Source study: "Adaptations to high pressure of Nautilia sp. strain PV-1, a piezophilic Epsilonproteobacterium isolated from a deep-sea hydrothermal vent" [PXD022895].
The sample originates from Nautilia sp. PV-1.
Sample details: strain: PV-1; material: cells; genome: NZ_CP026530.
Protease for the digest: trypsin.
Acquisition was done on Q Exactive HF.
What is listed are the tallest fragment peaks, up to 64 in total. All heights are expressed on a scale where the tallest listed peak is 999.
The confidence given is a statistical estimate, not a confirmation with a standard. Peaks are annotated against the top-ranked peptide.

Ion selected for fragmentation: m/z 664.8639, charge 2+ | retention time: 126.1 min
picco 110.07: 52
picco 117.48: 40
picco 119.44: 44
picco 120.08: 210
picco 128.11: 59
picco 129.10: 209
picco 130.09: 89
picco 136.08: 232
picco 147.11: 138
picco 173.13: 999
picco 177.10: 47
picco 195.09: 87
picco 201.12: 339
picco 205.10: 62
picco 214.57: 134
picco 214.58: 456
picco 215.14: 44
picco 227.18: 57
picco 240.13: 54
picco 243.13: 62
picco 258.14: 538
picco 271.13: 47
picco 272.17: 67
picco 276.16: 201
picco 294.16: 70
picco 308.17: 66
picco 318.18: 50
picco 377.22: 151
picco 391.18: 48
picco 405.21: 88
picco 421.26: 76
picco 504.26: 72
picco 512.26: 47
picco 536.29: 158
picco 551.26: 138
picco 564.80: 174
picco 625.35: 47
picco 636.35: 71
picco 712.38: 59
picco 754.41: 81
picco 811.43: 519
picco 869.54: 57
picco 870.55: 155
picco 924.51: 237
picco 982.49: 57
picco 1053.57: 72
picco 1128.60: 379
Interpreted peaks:
immonium H: 110.07
immonium F: 120.08
y1-18: 129.10
y1-17: 130.09
y1: 147.11
a2: 173.13
int. GF-28: 177.10
int. GH: 195.09
b2: 201.12
int. GF: 205.10
int. IL: 227.18
b3-18: 240.13
b3: 258.14
y2: 276.16
int. IGH: 308.17
int. IGF: 318.18
a4: 377.22
y3: 391.18
b4: 405.21
int. IGHI: 421.26
y4: 504.26
y10^2: 564.80
b7: 712.38
y6: 754.41
y7: 811.43
y8: 924.51
b10: 1053.57
y10: 1128.60
Match: SIGFIGHILDEK
P(correct): 0.99
Chemical formula: C61H97N15O18
Mass error: -0.3 ppm
Cleavages seen: 10 of 11
Protein match: ATP-citrate synthase (ATP-citrate (Pro-S-)-lyase) (NAMH_0714, B9L917)
Precursor neutral mass: 1327.713 Da
Residues whose order the peaks leave open: S1-I2